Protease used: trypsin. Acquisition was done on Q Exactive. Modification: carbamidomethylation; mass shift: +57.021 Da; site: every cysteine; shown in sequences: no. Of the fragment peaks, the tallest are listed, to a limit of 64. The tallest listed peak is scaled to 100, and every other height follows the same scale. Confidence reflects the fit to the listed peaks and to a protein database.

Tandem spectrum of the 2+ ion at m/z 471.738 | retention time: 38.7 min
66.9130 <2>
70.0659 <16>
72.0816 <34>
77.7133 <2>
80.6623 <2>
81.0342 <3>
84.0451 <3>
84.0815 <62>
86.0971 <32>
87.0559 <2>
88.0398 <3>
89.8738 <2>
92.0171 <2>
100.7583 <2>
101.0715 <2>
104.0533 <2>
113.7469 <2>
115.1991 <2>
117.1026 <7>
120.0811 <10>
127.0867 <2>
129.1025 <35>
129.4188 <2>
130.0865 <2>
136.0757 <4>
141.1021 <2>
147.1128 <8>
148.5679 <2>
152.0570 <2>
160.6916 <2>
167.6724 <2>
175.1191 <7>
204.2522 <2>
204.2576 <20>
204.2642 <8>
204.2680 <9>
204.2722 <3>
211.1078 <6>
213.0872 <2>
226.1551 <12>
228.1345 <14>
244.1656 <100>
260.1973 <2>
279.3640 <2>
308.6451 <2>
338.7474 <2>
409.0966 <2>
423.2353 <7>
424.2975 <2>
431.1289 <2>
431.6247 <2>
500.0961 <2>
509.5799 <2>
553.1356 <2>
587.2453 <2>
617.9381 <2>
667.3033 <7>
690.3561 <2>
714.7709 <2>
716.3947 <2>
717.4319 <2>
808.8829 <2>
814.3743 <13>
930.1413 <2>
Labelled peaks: [(175.1191, "y1"), (423.2353, "y3"), (814.3743, "y6"), (667.3033, "b5"), (84.0451, "immonium E-H2O"), (84.0815, "immonium K-NH3"), (88.0398, "immonium D"), (120.0811, "immonium F")]
Hits:
  KFEDFTR - 85%
Formula: C43H63N11O13; Intensity explained: 23%; Bond coverage: 4 of 6; Observed mass: 941.461 Da; Residues whose order the peaks leave open: F2-D4